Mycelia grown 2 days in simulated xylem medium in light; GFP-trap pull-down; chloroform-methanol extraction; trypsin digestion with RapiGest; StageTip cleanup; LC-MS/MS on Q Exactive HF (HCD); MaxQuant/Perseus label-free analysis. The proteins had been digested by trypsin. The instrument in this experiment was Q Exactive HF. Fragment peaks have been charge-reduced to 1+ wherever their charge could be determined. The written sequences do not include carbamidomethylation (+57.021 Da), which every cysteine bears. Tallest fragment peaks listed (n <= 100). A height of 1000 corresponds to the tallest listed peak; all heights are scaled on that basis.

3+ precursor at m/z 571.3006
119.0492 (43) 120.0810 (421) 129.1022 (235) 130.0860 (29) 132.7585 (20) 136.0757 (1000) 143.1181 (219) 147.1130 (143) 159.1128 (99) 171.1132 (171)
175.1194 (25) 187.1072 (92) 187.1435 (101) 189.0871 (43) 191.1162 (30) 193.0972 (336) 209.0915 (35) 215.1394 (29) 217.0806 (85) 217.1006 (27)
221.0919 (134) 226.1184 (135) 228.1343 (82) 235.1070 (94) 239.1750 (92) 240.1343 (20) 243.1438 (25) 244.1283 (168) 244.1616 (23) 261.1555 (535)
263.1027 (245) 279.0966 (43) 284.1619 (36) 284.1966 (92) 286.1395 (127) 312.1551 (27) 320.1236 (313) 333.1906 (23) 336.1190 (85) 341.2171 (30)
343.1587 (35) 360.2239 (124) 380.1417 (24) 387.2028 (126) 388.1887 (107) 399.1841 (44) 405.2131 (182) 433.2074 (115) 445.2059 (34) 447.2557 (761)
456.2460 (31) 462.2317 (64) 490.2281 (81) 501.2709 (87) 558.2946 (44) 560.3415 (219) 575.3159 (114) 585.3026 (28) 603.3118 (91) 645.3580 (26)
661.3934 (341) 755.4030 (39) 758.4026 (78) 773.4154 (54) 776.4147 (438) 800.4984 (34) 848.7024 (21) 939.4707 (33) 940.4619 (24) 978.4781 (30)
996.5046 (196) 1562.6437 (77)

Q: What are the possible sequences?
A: FDGILGLGYDTISVNK
Est. probability: 0.99

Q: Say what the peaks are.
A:
Imm-F 120.08
y1-H2O 129.10
y1-NH3 130.09
Imm-Y 136.08
internal GI-CO 143.12
y1 147.11
internal SV-CO 159.11
internal GI 171.11
internal SV 187.11
internal TI-CO 187.14
internal DT-CO 189.09
internal GY-CO 193.10
internal TI 215.14
internal DT 217.08
internal GY 221.09
internal GLG 228.13
a2 235.11
y2-H2O 243.14
y2-NH3 244.13
y2 261.16
b2 263.10
internal YD 279.10
internal GIL 284.20
internal DGI 286.14
b3 320.12
internal GYD 336.12
internal GILG 341.22
y3 360.22
internal YDT 380.14
a4 405.21
b4 433.21
y4 447.26
y5 560.34
a6 575.32
b6-H2O 585.30
b6 603.31
y6 661.39
b8-H2O 755.40
y7-H2O 758.40
b8 773.42
y7 776.41
y8 939.47
y9-H2O 978.48
y9 996.50

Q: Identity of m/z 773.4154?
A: That peak, m/z 773.4154, is b8: the first 8 residues (FDGILGLG), charge 1+.

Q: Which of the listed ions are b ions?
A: b2, b3, b4, b6 and b8.